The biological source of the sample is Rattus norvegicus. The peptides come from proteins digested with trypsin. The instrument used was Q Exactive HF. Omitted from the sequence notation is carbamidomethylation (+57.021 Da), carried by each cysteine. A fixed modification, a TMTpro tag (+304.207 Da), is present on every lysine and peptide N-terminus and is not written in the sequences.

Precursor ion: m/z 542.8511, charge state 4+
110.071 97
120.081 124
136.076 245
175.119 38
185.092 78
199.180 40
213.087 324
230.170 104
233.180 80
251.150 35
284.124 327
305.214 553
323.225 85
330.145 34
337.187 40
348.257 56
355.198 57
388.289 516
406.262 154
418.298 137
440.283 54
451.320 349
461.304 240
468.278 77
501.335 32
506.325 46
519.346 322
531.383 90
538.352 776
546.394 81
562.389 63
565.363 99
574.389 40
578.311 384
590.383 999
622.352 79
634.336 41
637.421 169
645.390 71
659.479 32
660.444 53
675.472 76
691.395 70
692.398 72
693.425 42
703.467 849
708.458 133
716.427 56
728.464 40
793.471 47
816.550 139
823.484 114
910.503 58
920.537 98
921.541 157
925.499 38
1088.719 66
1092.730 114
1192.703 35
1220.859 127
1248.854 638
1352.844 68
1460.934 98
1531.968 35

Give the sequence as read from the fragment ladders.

The precursor ion at m/z 542.8511 carries charge 4+, so its neutral mass is 2167.375 Da.

The y ladder begins at 19.018 (water plus a proton) and is read from the C-terminus:
y1 451.320: +432.302 = K(+304.21)
y2 538.352: +87.032 = S
y3 637.421: +99.069 = V
y4 708.458: +71.037 = A
y5 823.484: +115.026 = D
y6 920.537: +97.053 = P
y7 1352.844: +432.307 = K(+304.21)
Spacing between the final y ion and MH+: 815.54 = an unassigned stretch

b series from the N-terminal end, starting value H+ (1.007):
b1 406.262: +405.255 = T with the terminal +304.21
b2 519.346: +113.084 = L/I
b3 590.383: +71.037 = A
b4 703.467: +113.084 = L/I
b5 816.550: +113.083 = L/I
b6 1248.854: +432.304 = K(+304.21)
b8 1460.934: +212.080 = a gap that fits D + P (order open)
b9 1531.968: +71.034 = A
From the final b ion to the whole peptide (MH+ minus water): 618.40 = an unassigned stretch

The sequence assigned to this spectrum is TLALIKPDAVSK, and its computed mass is 2167.376 Da. The masses do not tell L from I, so that choice is not read from the ladders.

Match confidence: 0.99
Identified fragments:
185.092 → internal PD-CO
213.087 → internal PD
284.124 → internal PDA
305.214 → tag ion
406.262 → b1
451.320 → y1
501.335 → b2-H2O
519.346 → b2
538.352 → y2
546.394 → internal IK
562.389 → a3
590.383 → b3
637.421 → y3
645.390 → internal KPD
659.479 → internal LIK
675.472 → a4
703.467 → b4
708.458 → y4
716.427 → internal KPDA
816.550 → b5
823.484 → y5
920.537 → y6
1220.859 → a6
1248.854 → b6
1352.844 → y7
1460.934 → b8
1531.968 → b9